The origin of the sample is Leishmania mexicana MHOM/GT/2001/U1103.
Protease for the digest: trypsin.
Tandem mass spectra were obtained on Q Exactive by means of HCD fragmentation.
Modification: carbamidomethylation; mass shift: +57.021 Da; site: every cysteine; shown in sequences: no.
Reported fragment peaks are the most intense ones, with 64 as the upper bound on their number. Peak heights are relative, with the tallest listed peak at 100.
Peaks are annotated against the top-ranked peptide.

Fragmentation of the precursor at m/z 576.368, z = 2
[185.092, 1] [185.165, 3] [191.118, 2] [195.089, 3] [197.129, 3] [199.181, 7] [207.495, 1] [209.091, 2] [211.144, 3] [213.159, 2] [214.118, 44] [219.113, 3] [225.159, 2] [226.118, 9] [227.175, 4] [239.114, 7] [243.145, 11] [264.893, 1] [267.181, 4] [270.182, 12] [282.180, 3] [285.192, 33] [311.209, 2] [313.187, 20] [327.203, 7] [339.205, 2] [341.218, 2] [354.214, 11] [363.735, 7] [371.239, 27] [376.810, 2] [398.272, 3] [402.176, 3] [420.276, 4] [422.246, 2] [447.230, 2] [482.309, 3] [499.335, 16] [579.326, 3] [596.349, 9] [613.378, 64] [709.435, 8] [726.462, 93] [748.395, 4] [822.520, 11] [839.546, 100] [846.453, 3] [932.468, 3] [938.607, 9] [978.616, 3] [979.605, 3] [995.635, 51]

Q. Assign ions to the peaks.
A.
y3	371.24
y4	499.34
y5	613.38
y6	726.46
y6^2+	363.74
y7	839.55
y7^2+	420.28
y8	938.61
y9	995.64
b3	214.12
b4	313.19
y3-NH3	354.21
y4-NH3	482.31
y5-NH3	596.35
y6-NH3	709.44
y7-NH3	822.52
y9-NH3	978.62
a4	285.19
internal-VI-CO	185.17
internal-PV	197.13
internal-II-CO	199.18
internal-VI	213.16
internal-II	227.18
internal-NK	243.15
internal-GVI	270.18
internal-IIN	341.22

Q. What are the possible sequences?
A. GVGVIINKPVR
ID confidence: 0.99